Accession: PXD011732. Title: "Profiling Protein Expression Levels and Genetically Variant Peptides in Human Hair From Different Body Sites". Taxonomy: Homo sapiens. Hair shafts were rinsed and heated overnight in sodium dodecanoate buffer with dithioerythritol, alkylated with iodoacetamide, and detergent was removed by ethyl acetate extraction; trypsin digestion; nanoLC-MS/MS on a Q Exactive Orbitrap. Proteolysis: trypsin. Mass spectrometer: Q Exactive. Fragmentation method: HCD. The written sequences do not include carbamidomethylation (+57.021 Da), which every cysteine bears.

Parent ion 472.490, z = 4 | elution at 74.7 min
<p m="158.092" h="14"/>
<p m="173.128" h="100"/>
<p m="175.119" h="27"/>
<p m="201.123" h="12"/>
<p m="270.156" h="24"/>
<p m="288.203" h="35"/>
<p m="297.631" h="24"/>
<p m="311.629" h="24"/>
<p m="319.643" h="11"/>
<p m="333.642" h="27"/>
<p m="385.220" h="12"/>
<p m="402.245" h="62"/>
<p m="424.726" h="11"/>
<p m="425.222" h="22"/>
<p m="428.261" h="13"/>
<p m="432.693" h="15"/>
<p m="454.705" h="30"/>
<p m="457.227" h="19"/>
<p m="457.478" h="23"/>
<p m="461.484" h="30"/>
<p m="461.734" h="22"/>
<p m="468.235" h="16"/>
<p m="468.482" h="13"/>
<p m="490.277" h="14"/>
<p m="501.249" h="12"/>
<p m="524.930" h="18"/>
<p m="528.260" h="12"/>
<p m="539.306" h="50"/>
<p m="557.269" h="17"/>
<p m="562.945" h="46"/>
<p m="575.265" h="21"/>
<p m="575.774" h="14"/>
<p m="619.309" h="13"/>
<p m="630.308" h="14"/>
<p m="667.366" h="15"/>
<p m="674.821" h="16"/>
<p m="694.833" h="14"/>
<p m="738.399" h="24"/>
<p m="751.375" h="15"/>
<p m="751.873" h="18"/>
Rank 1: TVNALEIELQAQHNLR with a calcium ion in place of two protons (+37.947 Da) (unlocalised) (strong, 90%)
Observed mass: 1885.931 Da
Assignments:
175.119	y1
288.203	y2
402.245	y3
539.306	y4
270.156	y4²⁺
667.366	y5
738.399	y6
490.277	y8²⁺
694.833	y11²⁺
751.375	y12²⁺
501.249	y12³⁺
524.930	y13³⁺
562.945	y14³⁺
201.123	b2
158.092	y1-NH3
385.220	y3-NH3
425.222	y7-NH3²⁺
173.128	a2
468.235	precursor-NH3⁴⁺
468.482	precursor-NH3⁴⁺ 13C
751.873	y12²⁺ 13C